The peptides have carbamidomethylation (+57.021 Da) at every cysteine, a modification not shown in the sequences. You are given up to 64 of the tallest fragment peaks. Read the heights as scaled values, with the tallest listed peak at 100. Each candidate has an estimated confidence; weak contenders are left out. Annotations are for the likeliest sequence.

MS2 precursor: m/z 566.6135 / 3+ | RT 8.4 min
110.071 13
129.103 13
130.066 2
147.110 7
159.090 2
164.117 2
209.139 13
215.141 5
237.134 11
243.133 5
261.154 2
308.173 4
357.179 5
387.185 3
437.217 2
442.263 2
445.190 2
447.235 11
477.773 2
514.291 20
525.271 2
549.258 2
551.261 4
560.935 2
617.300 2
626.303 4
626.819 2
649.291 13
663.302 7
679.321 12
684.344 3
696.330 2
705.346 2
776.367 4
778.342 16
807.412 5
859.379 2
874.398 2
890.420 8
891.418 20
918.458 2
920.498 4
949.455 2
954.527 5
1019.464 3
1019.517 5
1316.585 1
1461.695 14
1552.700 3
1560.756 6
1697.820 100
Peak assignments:
147.110	y1+ +K
261.154	y2+ +N
447.235	y3+ +W
649.291	y5+ +SD
778.342	y6+ +E
891.418	y7+ +I
1019.517	y8+ +K
1461.695	y12+
1560.756	y13+ +V
237.134	b2+ +HV
308.173	b3+ +A
437.217	b4+ +E
551.261	b5+ +N
679.321	b6+ +Q
807.412	b7+ +K
920.498	b8+ +I
525.271	b9++ +E
626.303	b11++ +SD
776.367	b13++ +WN
129.103	y1-H2O+
874.398	y7-NH3+
617.300	b11-H2O++
209.139	a2+
560.935	precursor-NH3+++
1697.820	precursor+
215.141	internal-IE-CO
243.133	internal-IE
110.071	immonium H
159.090	immonium W
Proposed peptide: HVAENQKIESDWNK
Estimated confidence: 99%
Intensity explained: 79%
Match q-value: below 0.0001
Order not fixed by the main ion series: S10-D11

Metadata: Conditions of this sample: organism: Schwanniomyces etchellsii; strain: CECT 11406; material: yeast cells. Digestion of the proteins employed trypsin. MS/MS acquired on TripleTOF 6600+.